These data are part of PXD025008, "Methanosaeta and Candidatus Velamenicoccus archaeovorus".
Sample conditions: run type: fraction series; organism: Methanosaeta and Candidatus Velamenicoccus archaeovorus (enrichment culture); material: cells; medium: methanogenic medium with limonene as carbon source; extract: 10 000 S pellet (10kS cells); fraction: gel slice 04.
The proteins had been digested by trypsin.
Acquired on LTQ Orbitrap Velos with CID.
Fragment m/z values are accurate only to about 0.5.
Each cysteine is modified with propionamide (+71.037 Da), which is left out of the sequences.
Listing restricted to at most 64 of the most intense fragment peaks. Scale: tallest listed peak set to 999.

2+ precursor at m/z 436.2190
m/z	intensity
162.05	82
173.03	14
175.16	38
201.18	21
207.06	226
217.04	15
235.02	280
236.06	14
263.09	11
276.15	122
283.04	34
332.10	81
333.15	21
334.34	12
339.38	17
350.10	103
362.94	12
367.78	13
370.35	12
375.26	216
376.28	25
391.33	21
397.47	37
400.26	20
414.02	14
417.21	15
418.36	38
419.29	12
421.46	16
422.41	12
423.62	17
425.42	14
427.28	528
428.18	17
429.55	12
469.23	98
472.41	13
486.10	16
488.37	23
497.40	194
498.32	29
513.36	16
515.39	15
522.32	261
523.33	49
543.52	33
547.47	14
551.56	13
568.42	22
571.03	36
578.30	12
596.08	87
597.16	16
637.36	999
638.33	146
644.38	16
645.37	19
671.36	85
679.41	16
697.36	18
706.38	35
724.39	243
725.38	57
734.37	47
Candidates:
#1 FSDFVTR (prob. 99%)
PTMs: none | Chemical formula: C40H58N10O12 | Error: -0.1 ppm | Matched intensity: 74% | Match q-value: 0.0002 | Observed mass: 870.423 Da
Fragment matches: 175.16 (y1); 276.15 (y2); 375.26 (y3); 522.32 (y4); 637.36 (y5); 724.39 (y6); 235.02 (b2); 350.10 (b3); 706.38 (y6-H2O); 332.10 (b3-H2O); 207.06 (a2); 469.23 (a4); 427.28 (prec-H2O++); 376.28 (y3 iso1); 523.33 (y4 iso1); 638.33 (y5 iso1); 725.38 (y6 iso1)